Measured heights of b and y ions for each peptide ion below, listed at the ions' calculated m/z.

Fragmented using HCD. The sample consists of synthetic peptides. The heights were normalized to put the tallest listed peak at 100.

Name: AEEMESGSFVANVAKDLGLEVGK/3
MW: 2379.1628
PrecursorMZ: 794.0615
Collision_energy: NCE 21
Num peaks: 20
147.113 6 y(1)
201.087 100 b(2)
204.134 8 y(2)
303.203 3 y(3)
330.130 78 b(3)
432.245 3 y(4)
461.170 23 b(4)
590.213 28 b(5)
602.351 8 y(6)
621.856 4 y(12)²⁺
657.375 9 y(13)²⁺
677.245 13 b(6)
706.909 7 y(14)²⁺
823.959 14 y(16)²⁺
830.462 5 y(8)
852.470 48 y(17)²⁺
895.986 88 y(18)²⁺
960.507 64 y(19)²⁺
1026.027 29 y(20)²⁺
1090.549 37 y(21)²⁺

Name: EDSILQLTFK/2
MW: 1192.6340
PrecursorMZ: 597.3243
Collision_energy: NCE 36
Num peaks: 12
147.113 21 y(1)
245.077 20 b(2)
294.181 34 y(2)
332.109 15 b(3)
395.229 49 y(3)
445.193 2 b(4)
508.313 42 y(4)
636.372 35 y(5)
749.456 100 y(6)
862.540 12 y(7)
949.572 16 y(8)
1064.599 4 y(9)

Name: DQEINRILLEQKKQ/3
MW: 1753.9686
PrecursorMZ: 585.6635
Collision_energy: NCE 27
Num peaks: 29
147.076 10 y(1)
244.093 36 b(2)
266.166 2 y(4)²⁺
275.171 7 y(2)
330.687 3 y(5)²⁺
373.135 17 b(3)
378.685 16 b(6)²⁺
387.229 10 y(6)²⁺
403.266 5 y(3)
435.227 9 b(7)²⁺
443.771 3 y(7)²⁺
486.219 3 b(4)
491.769 7 b(8)²⁺
500.314 1 y(8)²⁺
531.325 9 y(4)
548.311 5 b(9)²⁺
578.364 5 y(9)²⁺
635.385 28 y(10)²⁺
660.367 18 y(5)
691.928 45 y(11)²⁺
756.449 100 y(12)²⁺
773.452 24 y(6)
804.957 14 b(13)²⁺
869.448 12 b(7)
886.536 7 y(7)
982.532 8 b(8)
1095.616 3 b(9)
1224.658 1 b(10)
1352.717 1 b(11)

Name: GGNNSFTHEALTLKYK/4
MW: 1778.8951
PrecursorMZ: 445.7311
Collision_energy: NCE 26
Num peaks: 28
115.050 75 b(2)
147.113 13 y(1)
229.093 34 b(3)
276.181 4 y(4)²⁺
310.176 22 y(2)
326.705 25 y(5)²⁺
343.136 8 b(4)
368.213 10 y(9)³⁺
383.247 11 y(6)²⁺
401.896 61 y(10)³⁺
418.766 7 y(7)²⁺
438.271 30 y(3)
450.919 70 y(11)³⁺
479.929 100 y(12)³⁺
483.287 16 y(8)²⁺
517.944 46 y(13)³⁺
545.271 49 b(15)³⁺
551.355 41 y(4)
551.816 55 y(9)²⁺
555.958 19 y(14)³⁺
602.340 91 y(10)²⁺
652.403 72 y(5)
675.874 71 y(11)²⁺
719.390 71 y(12)²⁺
765.487 20 y(6)
776.412 28 y(13)²⁺
836.524 15 y(7)
965.567 11 y(8)

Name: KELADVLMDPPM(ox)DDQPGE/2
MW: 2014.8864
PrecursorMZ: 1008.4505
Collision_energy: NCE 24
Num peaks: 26
148.060 1 y(1)
205.082 3 y(2)
258.145 1 b(2)
302.135 98 y(3)
371.229 3 b(3)
430.193 5 y(4)
442.266 4 b(4)
545.220 1 y(5)
557.293 7 b(5)
656.361 17 b(6)
660.247 1 y(6)
769.445 16 b(7)
793.857 1 b(14)²⁺
857.887 8 b(15)²⁺
900.486 28 b(8)
904.335 5 y(8)
906.413 3 b(16)²⁺
934.924 3 b(17)²⁺
1001.388 94 y(9)
1015.513 100 b(9)
1112.566 2 b(10)
1116.415 16 y(10)
1247.455 4 y(11)
1356.654 1 b(12)
1360.540 2 y(12)
1714.766 1 b(15)

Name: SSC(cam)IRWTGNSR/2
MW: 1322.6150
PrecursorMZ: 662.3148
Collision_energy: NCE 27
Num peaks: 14
175.071 16 b(2)
175.119 49 y(1)
335.102 45 b(3)
433.215 28 y(4)
448.186 20 b(4)
495.267 26 y(8)²⁺
534.263 41 y(5)
575.283 18 y(9)²⁺
604.287 52 b(5)
720.342 100 y(6)
790.366 20 b(6)
891.414 22 b(7)
1062.479 29 b(9)
1149.511 43 b(10)

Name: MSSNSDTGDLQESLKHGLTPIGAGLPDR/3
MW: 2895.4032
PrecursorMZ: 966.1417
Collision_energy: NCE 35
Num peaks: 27
175.119 62 y(1)
219.080 20 b(2)
306.112 5 b(3)
387.199 27 y(3)
500.283 6 y(4)
557.304 16 y(5)
628.341 7 y(6)
652.359 12 y(13)²⁺
685.363 43 y(7)
798.447 8 y(8)
816.465 5 y(16)²⁺
880.986 3 y(17)²⁺
895.310 5 b(9)
895.500 100 y(9)
996.547 28 y(10)
1001.558 11 y(19)²⁺
1059.071 4 y(20)²⁺
1087.582 6 y(21)²⁺
1109.631 15 y(11)
1138.106 5 y(22)²⁺
1166.653 88 y(12)
1195.619 7 y(23)²⁺
1303.712 61 y(13)
1431.807 14 y(14)
1544.891 5 y(15)
1631.923 9 y(16)
1760.965 3 y(17)

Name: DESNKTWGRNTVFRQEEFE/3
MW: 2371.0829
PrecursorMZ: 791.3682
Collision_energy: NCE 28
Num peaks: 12
148.060 44 y(1)
245.077 42 b(2)
295.129 19 y(2)
332.109 9 b(3)
756.365 31 y(12)²⁺
849.405 56 y(13)²⁺
899.929 100 y(14)²⁺
963.977 34 y(15)²⁺
984.442 12 y(7)
1020.998 28 y(16)²⁺
1039.488 25 b(17)²⁺
1064.514 54 y(17)²⁺

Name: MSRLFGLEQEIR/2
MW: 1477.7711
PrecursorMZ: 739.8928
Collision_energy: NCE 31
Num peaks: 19
175.119 100 y(1)
288.203 51 y(2)
375.181 31 b(3)
531.774 8 b(9)²⁺
545.304 29 y(4)
596.295 12 b(10)²⁺
630.857 11 y(10)²⁺
635.333 13 b(5)
674.347 19 y(5)
692.355 6 b(6)
787.431 10 y(6)
805.439 16 b(7)
844.452 44 y(7)
934.482 34 b(8)
991.521 36 y(8)
1062.540 15 b(9)
1104.605 42 y(9)
1191.583 60 b(10)
1304.667 25 b(11)

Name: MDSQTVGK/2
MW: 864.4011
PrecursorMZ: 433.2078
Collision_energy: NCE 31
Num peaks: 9
147.113 9 y(1)
204.134 33 y(2)
247.075 28 b(2)
303.203 18 y(3)
334.107 1 b(3)
404.250 22 y(4)
532.309 8 y(5)
619.341 76 y(6)
734.368 100 y(7)

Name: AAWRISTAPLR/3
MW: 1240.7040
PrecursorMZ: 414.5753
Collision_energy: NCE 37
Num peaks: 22
143.081 31 b(2)
175.119 100 y(1)
193.132 19 y(3)²⁺
243.135 4 b(4)²⁺
288.203 21 y(2)
329.161 2 b(3)
343.193 16 b(6)²⁺
385.256 85 y(3)
393.716 1 b(7)²⁺
456.293 28 y(4)
457.283 23 y(8)²⁺
485.262 21 b(4)
534.303 2 b(10)²⁺
550.322 85 y(9)²⁺
557.341 25 y(5)
585.841 50 y(10)²⁺
598.346 6 b(5)
644.373 43 y(6)
685.378 5 b(6)
757.457 35 y(7)
786.426 16 b(7)
857.463 1 b(8)